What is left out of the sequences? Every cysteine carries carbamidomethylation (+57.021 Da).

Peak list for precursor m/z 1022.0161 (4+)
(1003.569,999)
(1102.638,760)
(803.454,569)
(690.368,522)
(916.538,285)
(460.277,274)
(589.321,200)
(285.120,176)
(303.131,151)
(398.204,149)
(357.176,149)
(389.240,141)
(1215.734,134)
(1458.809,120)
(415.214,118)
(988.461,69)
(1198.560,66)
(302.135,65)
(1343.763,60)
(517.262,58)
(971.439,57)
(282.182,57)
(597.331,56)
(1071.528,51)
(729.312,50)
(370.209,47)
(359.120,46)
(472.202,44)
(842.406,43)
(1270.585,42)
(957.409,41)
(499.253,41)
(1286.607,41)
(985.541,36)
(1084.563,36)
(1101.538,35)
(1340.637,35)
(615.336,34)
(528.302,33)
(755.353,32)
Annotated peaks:
1003.569  y9
1102.638  y10
803.454  y7
690.368  y6
916.538  y8
460.277  y4
589.321  y5
285.120  b3-H2O
303.131  b3
398.204  b4-H2O
357.176  int ENI
389.240  y3
1458.809  y13
988.461  b9
1198.560  b11-NH3
302.135  int TEA
517.262  b5
971.439  b9-NH3
729.312  b7-NH3
370.209  int LNAA
359.120  int NDE
472.202  int NDEL
499.253  b5-H2O
1101.538  b10
1340.637  b13-NH3
Rank 1: SQSLTNDELLNAAGEELKNQDENIDQLVSILTEALEK, 90%
Modified residues: none; Theoretical neutral mass: 4084.0336 Da; Error: +0.4 ppm; Share of listed intensity explained: 86%; Bonds covered: 13 of 36; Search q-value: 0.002; Protein: Uncharacterized protein (SMACR_05559, A0A8S8ZTV1); Residues: 63-99; Species: Sordaria macrospora; Measured neutral mass: 4084.035 Da

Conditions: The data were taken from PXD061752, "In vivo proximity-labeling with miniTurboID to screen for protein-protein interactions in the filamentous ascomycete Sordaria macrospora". The sample was sourced from Sordaria macrospora. The sample: material: mycelium, biotin affinity-enriched proteins; medium: Biomalt maize medium. Enzymatic digestion was performed using trypsin. Instrument | Q Exactive HF. Multiply charged fragments may be listed at their singly charged m/z, since the data were charge-deconvoluted.